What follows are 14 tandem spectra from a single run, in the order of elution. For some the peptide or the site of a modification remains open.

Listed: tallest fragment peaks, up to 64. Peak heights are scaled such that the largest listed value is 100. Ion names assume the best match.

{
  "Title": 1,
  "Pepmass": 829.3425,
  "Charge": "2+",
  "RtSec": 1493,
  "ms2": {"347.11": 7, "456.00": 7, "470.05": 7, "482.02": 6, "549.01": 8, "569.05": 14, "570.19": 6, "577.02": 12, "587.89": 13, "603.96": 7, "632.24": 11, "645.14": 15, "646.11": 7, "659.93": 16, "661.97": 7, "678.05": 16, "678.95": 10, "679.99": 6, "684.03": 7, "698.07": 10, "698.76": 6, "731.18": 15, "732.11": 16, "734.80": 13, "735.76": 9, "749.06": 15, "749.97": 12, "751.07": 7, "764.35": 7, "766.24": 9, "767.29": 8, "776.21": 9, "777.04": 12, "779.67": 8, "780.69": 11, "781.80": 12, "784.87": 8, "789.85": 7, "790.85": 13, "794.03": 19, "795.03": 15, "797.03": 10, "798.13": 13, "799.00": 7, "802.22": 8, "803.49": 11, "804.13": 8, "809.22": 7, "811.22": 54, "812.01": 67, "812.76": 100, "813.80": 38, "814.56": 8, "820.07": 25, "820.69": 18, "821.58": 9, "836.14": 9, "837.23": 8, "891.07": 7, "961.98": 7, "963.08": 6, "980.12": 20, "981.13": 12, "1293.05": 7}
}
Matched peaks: y3 (347.11), y5 (577.02), y7 (749.06), y8 (836.14), b4 (549.01), y7-H2O (731.18), y7-NH3 (732.11), b5-H2O (659.93), b7-H2O (804.13), b8-H2O (891.07), y6 or b5 (678.05), y14++ or b6 (734.80), b9 or y10 (980.12), p-H2O++ (820.07)
Peptide matches: {"[Acetyl]-M[Oxidation]EETEGSSATTEEAK": "firm, 99%"}
Formula: C64H104N16O33S; Mass error: +1.9 ppm; Stretches of unproven order: M1-T4, E5-S7, A9-T10, T11-E12, E13-K15

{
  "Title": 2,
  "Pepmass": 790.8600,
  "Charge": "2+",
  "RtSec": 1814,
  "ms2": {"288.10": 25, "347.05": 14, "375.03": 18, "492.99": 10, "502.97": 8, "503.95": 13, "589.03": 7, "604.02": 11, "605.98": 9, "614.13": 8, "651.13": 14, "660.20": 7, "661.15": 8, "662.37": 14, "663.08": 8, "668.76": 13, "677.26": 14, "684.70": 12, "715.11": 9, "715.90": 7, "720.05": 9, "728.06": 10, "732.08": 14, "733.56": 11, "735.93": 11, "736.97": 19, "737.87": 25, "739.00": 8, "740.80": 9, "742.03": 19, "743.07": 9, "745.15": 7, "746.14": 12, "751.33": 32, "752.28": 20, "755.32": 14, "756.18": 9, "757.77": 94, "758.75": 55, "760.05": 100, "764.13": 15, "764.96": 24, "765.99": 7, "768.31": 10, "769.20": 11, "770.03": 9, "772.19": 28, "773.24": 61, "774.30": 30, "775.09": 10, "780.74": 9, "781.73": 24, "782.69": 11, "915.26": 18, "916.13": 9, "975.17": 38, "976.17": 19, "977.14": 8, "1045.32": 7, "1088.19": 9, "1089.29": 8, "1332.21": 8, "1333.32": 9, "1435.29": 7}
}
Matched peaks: y8 (975.17), b4 (492.99), p-H2O++ (781.73), y8 M+1 (976.17)
Peptide matches: {"TM[Oxidation]DEINEQTENLK": "good, 90%"}
Formula: C63H105N17O28S; Mass error: +1.2 ppm; Stretches of unproven order: T1-E4, N6-K13

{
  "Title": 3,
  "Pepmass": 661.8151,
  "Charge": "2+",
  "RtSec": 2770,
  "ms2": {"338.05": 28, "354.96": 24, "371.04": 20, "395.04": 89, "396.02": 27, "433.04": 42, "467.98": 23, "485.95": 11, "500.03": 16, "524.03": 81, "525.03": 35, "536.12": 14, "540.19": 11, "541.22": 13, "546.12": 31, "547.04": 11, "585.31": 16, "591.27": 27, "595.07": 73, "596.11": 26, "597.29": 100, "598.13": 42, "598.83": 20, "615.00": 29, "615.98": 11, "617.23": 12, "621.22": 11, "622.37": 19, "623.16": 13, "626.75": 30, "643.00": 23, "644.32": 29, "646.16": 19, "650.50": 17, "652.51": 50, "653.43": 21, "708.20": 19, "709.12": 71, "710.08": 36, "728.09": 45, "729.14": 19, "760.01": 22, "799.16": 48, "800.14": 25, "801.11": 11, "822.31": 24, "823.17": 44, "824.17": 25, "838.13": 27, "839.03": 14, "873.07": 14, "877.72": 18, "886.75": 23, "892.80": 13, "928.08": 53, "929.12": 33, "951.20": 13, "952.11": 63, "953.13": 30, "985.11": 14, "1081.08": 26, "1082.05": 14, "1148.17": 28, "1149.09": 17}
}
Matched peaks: y2 (338.05), y3 (395.04), y4 (524.03), y5 (595.07), y6 (708.20), y7 (823.17), y8 (952.11), y9++ (541.22), b4 (371.04), b5 (500.03), b6 (615.00), b7 (728.09), b8 (799.16), b9 (928.08), p-H2O++ (652.51), y3 M+1 (396.02), y4 M+1 (525.03), y5 M+1 (596.11), b6 M+1 (615.98), b7 M+1 (729.14), b8 M+1 (800.14), y7 M+1 (824.17), b9 M+1 (929.12), y8 M+1 (953.13)
Peptide matches: {"GALEEDLAEGYR": "firm, 99%"}
Formula: C56H87N15O22; Mass error: +0.5 ppm; Stretches of unproven order: G1-L3, Y11-R12

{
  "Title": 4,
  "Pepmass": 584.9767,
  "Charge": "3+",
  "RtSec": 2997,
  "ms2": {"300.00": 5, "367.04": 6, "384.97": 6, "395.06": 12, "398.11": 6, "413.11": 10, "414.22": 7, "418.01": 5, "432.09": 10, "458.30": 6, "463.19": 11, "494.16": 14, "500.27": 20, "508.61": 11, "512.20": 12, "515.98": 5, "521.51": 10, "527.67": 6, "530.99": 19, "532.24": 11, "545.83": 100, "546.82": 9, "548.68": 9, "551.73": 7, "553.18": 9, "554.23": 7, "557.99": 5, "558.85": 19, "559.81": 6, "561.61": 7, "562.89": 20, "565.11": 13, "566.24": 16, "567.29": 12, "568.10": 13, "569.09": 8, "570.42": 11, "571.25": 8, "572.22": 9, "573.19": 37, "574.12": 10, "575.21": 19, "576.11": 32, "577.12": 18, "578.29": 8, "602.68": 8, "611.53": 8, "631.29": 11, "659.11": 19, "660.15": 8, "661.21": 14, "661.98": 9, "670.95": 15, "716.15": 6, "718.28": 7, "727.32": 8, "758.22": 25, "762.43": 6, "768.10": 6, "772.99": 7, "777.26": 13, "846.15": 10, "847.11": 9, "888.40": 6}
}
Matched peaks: y3 (432.09), y8++ (463.19), y13++ (670.95), y14++ (727.32), y15++ (777.26), b4 (413.11), b10++ (458.30)
Peptide matches: {"VTVLGTSGLSGSYVEQR": "tentative, 45%", "VTVLGTSGISGSYVEQR": "tentative, 45%"}
The sequence fits with Ile and with Leu.

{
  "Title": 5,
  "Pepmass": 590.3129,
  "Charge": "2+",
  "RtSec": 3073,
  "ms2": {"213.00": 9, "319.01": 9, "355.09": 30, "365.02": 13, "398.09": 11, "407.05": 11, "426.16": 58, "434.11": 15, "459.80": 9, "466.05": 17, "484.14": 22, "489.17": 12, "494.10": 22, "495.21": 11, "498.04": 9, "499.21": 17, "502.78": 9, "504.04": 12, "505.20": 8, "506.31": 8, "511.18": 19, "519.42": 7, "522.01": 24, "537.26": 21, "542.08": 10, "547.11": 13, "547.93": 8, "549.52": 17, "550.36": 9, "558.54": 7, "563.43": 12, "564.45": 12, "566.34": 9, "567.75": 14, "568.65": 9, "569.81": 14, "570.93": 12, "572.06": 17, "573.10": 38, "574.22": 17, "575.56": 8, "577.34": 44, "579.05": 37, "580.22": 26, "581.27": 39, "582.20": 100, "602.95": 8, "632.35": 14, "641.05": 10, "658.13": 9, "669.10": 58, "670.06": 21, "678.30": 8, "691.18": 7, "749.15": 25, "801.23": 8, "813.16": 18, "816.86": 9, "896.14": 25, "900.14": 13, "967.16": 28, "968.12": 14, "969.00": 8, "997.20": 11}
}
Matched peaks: y4 (522.01), y5 (669.10), y7 (896.14), y8 (967.16), y8++ (484.14), b2 (213.00), b4 (398.09), b5 (511.18), b6 (658.13), y4-H2O (504.04), b5-NH3 (494.10), p-H2O++ (581.27), p-NH3++ (582.20), y5 M+1 (670.06), y8 M+1 (968.12)
Peptide matches: {"LVANLFEM[Oxidation]AR": "firm, 98%"}
Formula: C52H86N14O15S; Mass error: -0.5 ppm; Stretches of unproven order: L1-V2, E7-R10

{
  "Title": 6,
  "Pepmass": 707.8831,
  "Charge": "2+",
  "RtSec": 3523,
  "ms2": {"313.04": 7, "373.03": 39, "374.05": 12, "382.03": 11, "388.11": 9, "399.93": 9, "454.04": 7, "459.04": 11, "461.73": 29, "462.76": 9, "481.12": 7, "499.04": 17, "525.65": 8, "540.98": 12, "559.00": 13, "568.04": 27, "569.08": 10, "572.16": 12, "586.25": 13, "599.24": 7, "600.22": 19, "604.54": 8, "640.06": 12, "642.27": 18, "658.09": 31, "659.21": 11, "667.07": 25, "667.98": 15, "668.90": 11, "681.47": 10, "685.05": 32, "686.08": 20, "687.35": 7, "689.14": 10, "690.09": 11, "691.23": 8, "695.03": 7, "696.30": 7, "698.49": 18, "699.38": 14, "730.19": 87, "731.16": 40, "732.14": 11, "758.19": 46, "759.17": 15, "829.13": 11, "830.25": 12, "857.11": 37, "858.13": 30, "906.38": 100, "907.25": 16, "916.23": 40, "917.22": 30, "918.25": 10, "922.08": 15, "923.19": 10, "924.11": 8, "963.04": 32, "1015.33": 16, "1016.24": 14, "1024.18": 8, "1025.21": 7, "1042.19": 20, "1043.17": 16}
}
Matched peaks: y3 (373.03), y6 (730.19), y7 (829.13), y8 (916.23), y9 (1015.33), y13++ (658.09), b5 (399.93), b6 (499.04), b7 (586.25), b8 (685.05), b11 (1042.19), b5-H2O (382.03), b6-H2O (481.12), b7-H2O (568.04), b8-H2O (667.07), b11-H2O (1024.18), y3 M+1 (374.05), b7-H2O M+1 (569.08), y6 M+1 (731.16), b11 M+1 (1043.17)
Peptide matches: {"VGGGEVSVPFLPEK": "good, 90%"}
Formula: C65H103N15O20; Mass error: +0.9 ppm; Stretches of unproven order: G2-E5, P9-L11, P12-K14

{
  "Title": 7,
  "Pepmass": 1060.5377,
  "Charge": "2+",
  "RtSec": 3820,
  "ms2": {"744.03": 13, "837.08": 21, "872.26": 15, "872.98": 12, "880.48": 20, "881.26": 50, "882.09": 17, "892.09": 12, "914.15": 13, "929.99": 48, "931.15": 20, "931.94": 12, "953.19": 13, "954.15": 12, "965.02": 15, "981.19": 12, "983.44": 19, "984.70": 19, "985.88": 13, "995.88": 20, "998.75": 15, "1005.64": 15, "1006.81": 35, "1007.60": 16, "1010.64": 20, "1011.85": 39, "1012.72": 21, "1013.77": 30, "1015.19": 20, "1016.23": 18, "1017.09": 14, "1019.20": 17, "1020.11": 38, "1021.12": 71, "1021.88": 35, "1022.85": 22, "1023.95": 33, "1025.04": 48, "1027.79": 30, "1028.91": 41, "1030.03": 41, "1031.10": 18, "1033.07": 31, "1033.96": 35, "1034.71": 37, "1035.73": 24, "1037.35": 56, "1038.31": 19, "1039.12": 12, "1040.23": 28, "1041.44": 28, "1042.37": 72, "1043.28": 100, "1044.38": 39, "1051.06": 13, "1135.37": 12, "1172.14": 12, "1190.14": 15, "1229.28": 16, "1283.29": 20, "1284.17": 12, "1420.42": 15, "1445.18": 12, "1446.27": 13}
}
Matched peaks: none made
Peptide matches: {"HIEEASGLGAVAAGAYALYEK": "tentative, 60%", "other": "tentative, 40%"}

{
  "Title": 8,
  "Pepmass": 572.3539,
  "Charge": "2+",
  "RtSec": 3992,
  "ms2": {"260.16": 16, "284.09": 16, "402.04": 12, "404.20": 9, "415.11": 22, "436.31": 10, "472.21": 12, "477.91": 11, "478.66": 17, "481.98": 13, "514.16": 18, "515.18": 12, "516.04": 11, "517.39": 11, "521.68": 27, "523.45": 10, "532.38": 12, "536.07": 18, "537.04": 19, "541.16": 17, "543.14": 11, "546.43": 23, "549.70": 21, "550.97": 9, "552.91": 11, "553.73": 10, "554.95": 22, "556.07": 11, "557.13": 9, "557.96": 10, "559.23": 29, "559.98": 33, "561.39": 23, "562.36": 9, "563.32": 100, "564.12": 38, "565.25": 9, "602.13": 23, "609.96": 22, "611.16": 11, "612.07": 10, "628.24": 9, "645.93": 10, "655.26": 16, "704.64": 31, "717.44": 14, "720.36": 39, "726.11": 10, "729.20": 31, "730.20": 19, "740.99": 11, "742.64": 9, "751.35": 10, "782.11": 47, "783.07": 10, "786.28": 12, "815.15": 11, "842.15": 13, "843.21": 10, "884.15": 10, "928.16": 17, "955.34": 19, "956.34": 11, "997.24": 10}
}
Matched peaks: y2 (260.16), y4 (472.21), y6 (729.20), y7 (842.15), y8 (955.34), b4 (415.11), b5 (543.14), b3-H2O (284.09), p-H2O++ (563.32), y6 M+1 (730.20), y8 M+1 (956.34)
Peptide matches: {"STLLQELVIK": "firm, 99%"}
Formula: C52H94N12O16; Mass error: +1.9 ppm; Stretches of unproven order: S1-T2, L7-V8, I9-K10

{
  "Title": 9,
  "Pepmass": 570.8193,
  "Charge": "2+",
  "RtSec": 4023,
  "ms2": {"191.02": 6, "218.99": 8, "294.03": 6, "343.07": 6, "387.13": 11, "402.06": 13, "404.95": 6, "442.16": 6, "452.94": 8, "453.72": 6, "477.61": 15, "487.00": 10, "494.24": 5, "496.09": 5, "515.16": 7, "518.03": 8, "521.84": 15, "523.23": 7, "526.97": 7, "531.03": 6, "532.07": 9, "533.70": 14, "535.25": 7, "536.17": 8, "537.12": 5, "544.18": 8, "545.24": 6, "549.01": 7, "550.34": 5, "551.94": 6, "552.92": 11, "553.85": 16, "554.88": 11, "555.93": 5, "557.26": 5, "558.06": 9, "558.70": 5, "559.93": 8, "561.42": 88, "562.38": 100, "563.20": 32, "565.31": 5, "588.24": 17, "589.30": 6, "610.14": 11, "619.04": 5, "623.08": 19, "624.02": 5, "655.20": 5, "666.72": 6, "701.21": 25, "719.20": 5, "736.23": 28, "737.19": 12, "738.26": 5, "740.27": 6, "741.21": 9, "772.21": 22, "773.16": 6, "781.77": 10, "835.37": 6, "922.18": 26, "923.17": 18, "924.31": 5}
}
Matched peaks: y2 (294.03), y4 (521.84), y5 (623.08), y6 (736.23), y7 (835.37), y8 (922.18), b2 (218.99), b4 (404.95), b5 (518.03), b6 (619.04), y6-NH3 (719.20), b4-H2O (387.13), a2 (191.02), p-H2O++ (561.42), p-NH3++ (562.38), y5 M+1 (624.02), y6 M+1 (737.19), y8 M+1 (923.17)
Peptide matches: {"AFSVITEVFK": "firm, 99%"}
Formula: C55H85N11O15; Mass error: +1.2 ppm; Stretches of unproven order: A1-F2, E7-V8, F9-K10

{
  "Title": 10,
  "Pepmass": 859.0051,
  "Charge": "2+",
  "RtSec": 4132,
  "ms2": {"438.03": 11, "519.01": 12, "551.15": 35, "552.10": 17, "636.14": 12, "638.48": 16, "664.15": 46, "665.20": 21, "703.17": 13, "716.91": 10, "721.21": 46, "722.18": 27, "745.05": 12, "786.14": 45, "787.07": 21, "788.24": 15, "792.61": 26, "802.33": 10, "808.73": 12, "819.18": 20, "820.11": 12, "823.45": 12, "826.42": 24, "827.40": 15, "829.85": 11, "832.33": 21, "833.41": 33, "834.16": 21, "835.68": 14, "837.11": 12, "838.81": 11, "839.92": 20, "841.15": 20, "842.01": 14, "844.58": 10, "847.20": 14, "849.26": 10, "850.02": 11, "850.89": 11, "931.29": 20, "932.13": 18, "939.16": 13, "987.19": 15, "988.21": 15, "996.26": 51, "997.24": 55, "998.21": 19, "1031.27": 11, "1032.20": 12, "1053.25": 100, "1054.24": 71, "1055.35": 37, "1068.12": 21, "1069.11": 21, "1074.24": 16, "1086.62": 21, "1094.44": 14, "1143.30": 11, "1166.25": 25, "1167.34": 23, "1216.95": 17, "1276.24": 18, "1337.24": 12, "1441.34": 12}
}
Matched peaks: y7 (786.14), y9 (996.26), y10 (1053.25), y11 (1166.25), y16++ (802.33), b5 (438.03), b6 (551.15), b7 (664.15), b8 (721.21), b10 (931.29), b8-H2O (703.17), a7 (636.14), p-H2O++ (850.02), b6 M+1 (552.10), b7 M+1 (665.20), b8 M+1 (722.18), y7 M+1 (787.07), y10 M+1 (1054.24), y11 M+1 (1167.34)
Peptide matches: {"LPAVGLIGPIPENTIGR": "good, 90%"}
Formula: C78H133N21O22; Mass error: +1.3 ppm; Stretches of unproven order: P2-G5, P9-I10, P11-R17

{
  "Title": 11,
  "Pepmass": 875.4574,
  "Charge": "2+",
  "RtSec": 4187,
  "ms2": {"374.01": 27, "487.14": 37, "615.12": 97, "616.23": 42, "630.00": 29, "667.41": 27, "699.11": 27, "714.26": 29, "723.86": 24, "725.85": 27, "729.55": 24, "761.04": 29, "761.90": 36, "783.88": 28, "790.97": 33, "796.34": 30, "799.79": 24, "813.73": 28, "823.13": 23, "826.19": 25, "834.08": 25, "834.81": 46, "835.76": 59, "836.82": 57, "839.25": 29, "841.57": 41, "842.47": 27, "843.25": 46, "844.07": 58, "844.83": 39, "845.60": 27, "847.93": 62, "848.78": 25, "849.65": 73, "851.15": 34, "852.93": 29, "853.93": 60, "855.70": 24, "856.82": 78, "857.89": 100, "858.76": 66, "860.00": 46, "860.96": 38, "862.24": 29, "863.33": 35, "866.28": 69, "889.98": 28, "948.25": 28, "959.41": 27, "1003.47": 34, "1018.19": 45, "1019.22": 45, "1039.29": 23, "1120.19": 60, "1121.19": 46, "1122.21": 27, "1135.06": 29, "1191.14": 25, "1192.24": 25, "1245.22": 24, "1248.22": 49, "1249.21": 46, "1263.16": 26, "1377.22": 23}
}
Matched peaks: y3 (374.01), y4 (487.14), y6 (615.12), y7 (714.26), y9 (948.25), y11 (1120.19), y12 (1191.14), y13 (1248.22), y15++ (725.85), b7 (630.00), b14 (1263.16), y8-H2O (843.25), b11-H2O (1018.19), b14-H2O (1245.22), p-H2O++ (866.28), y6 M+1 (616.23), y11 M+1 (1121.19), y13 M+1 (1249.21)
Peptide matches: {"AIDTTGAGDSFVGALLNK": "firm, 99%"}
Formula: C76H124N20O27; Mass error: +3.3 ppm; Stretches of unproven order: A1-D3, G8-D9, S10-F11, G13-A14, L16-K18

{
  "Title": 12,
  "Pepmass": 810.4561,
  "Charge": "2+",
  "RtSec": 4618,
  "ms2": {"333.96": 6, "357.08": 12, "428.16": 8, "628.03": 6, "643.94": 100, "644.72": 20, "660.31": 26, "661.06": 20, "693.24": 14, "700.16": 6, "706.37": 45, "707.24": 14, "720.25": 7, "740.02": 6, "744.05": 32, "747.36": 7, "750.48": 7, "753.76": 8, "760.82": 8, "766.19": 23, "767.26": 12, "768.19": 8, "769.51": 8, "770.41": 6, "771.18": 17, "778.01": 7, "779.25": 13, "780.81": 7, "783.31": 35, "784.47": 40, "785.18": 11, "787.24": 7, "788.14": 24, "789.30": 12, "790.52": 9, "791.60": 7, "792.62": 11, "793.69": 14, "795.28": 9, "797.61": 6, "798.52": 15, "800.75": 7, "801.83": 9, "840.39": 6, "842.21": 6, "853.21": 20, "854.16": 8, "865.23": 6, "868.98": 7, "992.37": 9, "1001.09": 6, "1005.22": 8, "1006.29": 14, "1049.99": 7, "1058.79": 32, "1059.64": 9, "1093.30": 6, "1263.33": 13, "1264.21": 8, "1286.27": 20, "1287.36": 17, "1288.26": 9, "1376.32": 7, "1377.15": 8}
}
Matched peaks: y3 (357.08), y4 (428.16), y6 (628.03), y8 (842.21), y9 (1005.22), y12 (1286.27), y12++ (643.94), y13++ (693.24), b3 (333.96), b7 (778.01), b9 (992.37), b10 (1093.30), b12 (1263.33), b13 (1376.32), a8 (865.23), b12 M+1 (1264.21), y12 M+1 (1287.36), b13 M+1 (1377.15)
Peptide matches: {"SFVPAIYDVTVAIPK": "firm, 99%"}
Formula: C78H122N16O21; Mass error: +0.4 ppm; Stretches of unproven order: S1-F2, P4-I6, D8-V9, P14-K15

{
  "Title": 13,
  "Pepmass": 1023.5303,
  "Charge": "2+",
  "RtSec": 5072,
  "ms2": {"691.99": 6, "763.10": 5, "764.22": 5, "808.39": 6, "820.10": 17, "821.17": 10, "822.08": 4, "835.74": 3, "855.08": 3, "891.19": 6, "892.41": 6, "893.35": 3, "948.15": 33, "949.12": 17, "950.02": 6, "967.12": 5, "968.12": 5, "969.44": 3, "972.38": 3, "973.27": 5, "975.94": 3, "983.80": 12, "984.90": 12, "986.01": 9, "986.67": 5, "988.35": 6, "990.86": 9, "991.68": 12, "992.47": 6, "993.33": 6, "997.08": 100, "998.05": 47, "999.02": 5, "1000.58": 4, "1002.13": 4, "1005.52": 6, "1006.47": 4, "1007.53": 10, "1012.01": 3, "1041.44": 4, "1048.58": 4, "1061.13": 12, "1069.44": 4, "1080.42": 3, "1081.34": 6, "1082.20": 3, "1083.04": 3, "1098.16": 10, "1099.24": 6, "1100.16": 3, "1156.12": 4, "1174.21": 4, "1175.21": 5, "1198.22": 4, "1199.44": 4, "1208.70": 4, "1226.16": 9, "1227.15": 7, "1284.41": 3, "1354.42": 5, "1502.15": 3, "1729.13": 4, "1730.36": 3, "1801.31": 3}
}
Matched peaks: y6 (691.99), y7 (763.10), y8 (820.10), y9 (891.19), y10 (948.15), y11 (1061.13), y12 (1174.21), b10 (1098.16), b12 (1226.16), b14 (1354.42), b8-NH3 (855.08), b9-H2O (967.12), b10-NH3 (1081.34), y8 M+1 (821.17), y10 M+1 (949.12), b10-NH3 M+1 (1082.20), b10 M+1 (1099.24), b12 M+1 (1227.15)
Peptide matches: {"NTIEDEAVILGAGAFEVAAR": "firm, 99%"}
Formula: C89H144N24O31; Mass error: +1.5 ppm; Stretches of unproven order: N1-V8, F15-R20

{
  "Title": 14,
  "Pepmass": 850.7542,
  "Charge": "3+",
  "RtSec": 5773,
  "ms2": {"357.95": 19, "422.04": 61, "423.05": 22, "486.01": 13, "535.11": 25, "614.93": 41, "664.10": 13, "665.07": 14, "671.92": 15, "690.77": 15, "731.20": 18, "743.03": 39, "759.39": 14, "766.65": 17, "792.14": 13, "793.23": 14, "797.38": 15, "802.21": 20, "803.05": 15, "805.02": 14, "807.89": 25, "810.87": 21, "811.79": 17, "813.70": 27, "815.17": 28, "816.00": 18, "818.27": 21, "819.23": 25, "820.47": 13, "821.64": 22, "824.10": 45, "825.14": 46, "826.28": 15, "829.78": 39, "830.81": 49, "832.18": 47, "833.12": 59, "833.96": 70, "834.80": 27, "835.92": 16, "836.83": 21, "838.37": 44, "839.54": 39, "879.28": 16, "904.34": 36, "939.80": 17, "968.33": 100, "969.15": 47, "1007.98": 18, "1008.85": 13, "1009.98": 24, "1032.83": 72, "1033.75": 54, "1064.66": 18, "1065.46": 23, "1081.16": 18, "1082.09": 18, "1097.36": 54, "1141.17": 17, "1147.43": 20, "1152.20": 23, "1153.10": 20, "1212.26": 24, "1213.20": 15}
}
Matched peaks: y3 (422.04), y4 (535.11), y5 (664.10), y6 (792.14), y7 (879.28), y9 (1081.16), y10 (1152.20), y15++ (797.38), y17++ (904.34), y18++ (939.80), y19++ (968.33), y20++ (1032.83), y21++ (1097.36), b3 (357.95), b4 (486.01), b5 (614.93), b7 (743.03), b14-H2O++ (690.77), y3 M+1 (423.05), y10 M+1 (1153.10)
Peptide matches: {"[Gln->pyro-Glu]-QM[Oxidation]VQEGALTALASVADSSQELFQK": "firm, 99%"}
Formula: C109H176N28O40S; Mass error: +3.5 ppm; Stretches of unproven order: Q1-V3, L8-T9, A10-V14, D16-S17, F22-K24

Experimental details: Enzyme: trypsin. Method used for fragmentation: CID. MS2 resolution: low (0.5 m/z tolerance).